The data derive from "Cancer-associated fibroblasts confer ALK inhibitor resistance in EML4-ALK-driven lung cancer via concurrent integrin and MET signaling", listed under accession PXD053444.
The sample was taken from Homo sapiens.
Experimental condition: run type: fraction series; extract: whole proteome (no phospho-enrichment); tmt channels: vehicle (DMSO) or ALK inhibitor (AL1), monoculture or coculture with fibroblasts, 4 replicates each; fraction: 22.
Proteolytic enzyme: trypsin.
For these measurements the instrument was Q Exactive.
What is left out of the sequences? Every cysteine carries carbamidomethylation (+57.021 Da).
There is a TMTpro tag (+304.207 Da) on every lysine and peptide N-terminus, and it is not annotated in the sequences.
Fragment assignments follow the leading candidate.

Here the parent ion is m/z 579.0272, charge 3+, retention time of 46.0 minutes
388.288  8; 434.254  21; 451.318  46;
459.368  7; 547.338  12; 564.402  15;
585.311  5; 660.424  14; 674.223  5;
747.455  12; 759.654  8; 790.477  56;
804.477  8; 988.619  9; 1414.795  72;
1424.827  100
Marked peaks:
451.318 y1
434.254 b1
564.402 y2
660.424 b3
547.338 b2
747.455 b4
988.619 y6
804.477 b5
Possible sequences:
1. ELLSGPNRLK [99%]
Calculated mass: 1734.0649 Da
Precursor mass error: -3.0 ppm
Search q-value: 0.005
From protein: Phosphoglucomutase-1 (PGM1, P36871)
Residues: 210-219
Taxon: Homo sapiens
Neutral mass: 1734.060 Da